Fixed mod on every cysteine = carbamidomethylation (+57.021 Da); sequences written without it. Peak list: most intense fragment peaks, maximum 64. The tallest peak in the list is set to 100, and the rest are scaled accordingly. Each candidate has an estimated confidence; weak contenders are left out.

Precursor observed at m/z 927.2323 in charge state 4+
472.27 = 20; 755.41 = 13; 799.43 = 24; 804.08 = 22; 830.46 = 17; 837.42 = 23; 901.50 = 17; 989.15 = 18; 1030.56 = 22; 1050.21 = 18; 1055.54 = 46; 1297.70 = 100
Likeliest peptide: KTEEAPVVVEEEKKPEAEEEKPAVEASVTAPVEK 0.60 or another sequence or form 0.40
Neutral mass: 3704.900 Da
Labelled peaks: 472.27 [y4] | 755.41 [b7] | 830.46 [y8] | 837.42 [b8-NH3] | 901.50 [y9] | 1030.56 [y10] | 1055.54 [y20++] | 1297.70 [y13]

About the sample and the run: Species: Arabidopsis thaliana. The digesting enzyme was trypsin. Acquisition instrument: Q Exactive.